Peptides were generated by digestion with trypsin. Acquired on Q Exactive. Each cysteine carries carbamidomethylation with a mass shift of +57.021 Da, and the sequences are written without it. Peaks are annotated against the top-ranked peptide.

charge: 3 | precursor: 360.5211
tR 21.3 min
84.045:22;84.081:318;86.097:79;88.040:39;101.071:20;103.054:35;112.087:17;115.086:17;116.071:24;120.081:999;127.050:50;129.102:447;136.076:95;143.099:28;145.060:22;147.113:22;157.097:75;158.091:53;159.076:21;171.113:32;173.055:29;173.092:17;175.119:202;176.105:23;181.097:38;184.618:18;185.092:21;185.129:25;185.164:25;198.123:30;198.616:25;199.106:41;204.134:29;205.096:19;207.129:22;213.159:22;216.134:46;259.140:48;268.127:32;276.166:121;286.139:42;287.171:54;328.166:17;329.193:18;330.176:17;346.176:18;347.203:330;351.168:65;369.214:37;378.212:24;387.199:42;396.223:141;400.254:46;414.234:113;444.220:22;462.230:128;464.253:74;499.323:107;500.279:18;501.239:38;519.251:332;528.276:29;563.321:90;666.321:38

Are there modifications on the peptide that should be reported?
No modifications to list.

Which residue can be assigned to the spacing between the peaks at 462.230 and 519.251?
The gap equals 57.021 and corresponds to glycine (G), which has a residue mass of 57.021.

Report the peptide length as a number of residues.
The peptide has 10 residues.

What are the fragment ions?
175.119,y1 +R
276.166,y2 +T
347.203,y3 +A
462.230,y4 +D
519.251,y5 +G
666.321,y6 +F
216.134,b2 +KS
157.097,b3(2+) +P
414.234,b4 +T
158.091,y1-NH3
259.140,y2-NH3
329.193,y3-H2O
330.176,y3-NH3
444.220,y4-H2O
501.239,y5-H2O
198.123,b2-H2O
199.106,b2-NH3
396.223,b4-H2O
198.616,b4-H2O(2+)
145.060,int(GD-CO)
173.055,int(GD)
173.092,int(AT)
185.092,int(SP)
205.096,int(FG)
268.127,int(SPT-H2O)
286.139,int(SPT)
328.166,int(PTF-H2O)
346.176,int(PTF)
84.081,imm. K-NH3
88.040,imm. D
112.087,imm. R-NH3
120.081,imm. F

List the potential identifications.
KSPTFGDATR 0.99

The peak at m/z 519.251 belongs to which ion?
m/z 519.251 is labelled y5, which refers to the last 5 residues (GDATR), charge 1+.

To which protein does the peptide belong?
F-ATPase gamma subunit (MEDL_4040, A0A8S3PYB2), residues 135 to 144.

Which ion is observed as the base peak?
m/z 120.081 corresponds to imm. F, i.e. the immonium ion of phenylalanine.

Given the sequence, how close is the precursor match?
The expected m/z is 360.5209, making the error +0.7 ppm.